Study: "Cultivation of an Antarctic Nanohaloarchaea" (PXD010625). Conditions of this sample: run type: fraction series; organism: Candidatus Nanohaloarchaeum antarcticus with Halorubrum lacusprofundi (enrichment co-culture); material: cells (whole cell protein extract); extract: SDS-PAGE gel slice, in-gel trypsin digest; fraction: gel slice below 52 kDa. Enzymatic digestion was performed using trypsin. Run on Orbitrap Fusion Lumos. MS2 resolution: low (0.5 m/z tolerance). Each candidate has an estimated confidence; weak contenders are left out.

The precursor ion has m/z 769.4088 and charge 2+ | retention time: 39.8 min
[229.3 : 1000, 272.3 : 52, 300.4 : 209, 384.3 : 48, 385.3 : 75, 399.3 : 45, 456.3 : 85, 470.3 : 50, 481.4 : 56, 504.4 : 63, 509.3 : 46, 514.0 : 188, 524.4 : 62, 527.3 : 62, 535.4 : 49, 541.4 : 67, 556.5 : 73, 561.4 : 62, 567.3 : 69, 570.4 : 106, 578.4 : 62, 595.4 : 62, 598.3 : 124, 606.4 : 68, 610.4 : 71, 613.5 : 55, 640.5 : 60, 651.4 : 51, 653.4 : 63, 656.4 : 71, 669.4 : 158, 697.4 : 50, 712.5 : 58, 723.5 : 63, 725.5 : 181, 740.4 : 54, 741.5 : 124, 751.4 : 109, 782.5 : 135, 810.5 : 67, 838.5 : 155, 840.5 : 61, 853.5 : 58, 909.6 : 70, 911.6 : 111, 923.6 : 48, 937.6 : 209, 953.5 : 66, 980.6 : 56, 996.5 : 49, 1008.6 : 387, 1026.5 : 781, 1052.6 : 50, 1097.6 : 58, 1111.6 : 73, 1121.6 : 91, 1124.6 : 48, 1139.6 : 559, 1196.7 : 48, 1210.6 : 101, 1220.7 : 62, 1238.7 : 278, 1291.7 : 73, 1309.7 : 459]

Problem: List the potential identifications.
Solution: ADDPKAALEDLVAPL
Certainty: 98%

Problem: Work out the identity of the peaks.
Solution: y2 at 229.3, b10 at 1026.5, b11 or y11 at 1139.6, b13 at 1309.7, b10-H2O at 1008.6, b12 at 1238.7, y3 at 300.4, b10^2 at 514.0, b7 at 669.4, b8 at 782.5, b6 at 598.3, b9 at 911.6, a12 at 1210.6, b11-H2O at 1121.6, b9^2 at 456.3, b13-H2O at 1291.7, a11 at 1111.6, b12-H2O at 1220.7, b5 at 527.3, b7-H2O at 651.4, b5-H2O at 509.3, y4 at 399.3